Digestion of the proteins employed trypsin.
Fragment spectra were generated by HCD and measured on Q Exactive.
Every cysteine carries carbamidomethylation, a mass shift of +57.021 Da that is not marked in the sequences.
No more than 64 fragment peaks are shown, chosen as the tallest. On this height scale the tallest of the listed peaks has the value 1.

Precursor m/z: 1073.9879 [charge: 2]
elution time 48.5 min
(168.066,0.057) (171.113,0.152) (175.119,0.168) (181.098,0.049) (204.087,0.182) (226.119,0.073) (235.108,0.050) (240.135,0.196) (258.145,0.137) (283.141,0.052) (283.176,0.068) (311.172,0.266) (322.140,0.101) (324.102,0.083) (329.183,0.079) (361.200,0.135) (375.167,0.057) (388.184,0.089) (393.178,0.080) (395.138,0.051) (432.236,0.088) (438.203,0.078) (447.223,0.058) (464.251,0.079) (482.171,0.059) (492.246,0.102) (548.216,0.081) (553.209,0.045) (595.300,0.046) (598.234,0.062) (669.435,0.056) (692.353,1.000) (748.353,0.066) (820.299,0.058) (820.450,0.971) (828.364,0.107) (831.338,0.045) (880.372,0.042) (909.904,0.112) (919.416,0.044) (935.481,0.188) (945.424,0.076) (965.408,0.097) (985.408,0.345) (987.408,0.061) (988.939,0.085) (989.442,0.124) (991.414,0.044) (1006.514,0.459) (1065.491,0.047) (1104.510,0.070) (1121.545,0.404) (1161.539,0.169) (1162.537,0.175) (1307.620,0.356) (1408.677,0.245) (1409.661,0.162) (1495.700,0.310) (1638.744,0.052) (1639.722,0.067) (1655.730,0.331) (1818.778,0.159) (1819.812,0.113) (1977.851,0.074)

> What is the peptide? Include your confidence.
AVSAYCSTWDADKPYAWR, probability 99%

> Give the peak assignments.
171.113 = b2+, 175.119 = y1+, 235.108 = internal AY, 240.135 = b3-H2O+, 258.145 = b3+, 311.172 = b4-H2O+, 322.140 = internal SAY, 324.102 = internal YC, 329.183 = b4+, 361.200 = y2+, 375.167 = internal STW, 395.138 = internal AYC, 432.236 = y3+, 464.251 = a5+, 482.171 = internal SAYC, 492.246 = b5+, 595.300 = y4+, 692.353 = y5+, 748.353 = y12++, 820.450 = y6+, 828.364 = y13++, 909.904 = y14++, 935.481 = y7+, 945.424 = y15++, 988.939 = y16++, 989.442 = y16++ isotope, 1006.514 = y8+, 1104.510 = y9-NH3+, 1121.545 = y9+, 1307.620 = y10+, 1408.677 = y11+, 1495.700 = y12+, 1655.730 = y13+

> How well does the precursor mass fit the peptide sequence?
With a calculated m/z of 1073.9862, the error comes to +1.6 ppm.

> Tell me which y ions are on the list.
y1, y2, y3, y4, y5, y6, y7, y8, y9, y10, y11, y12, y13, y14, y15 and y16.

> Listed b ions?
b2, b3, b4 and b5.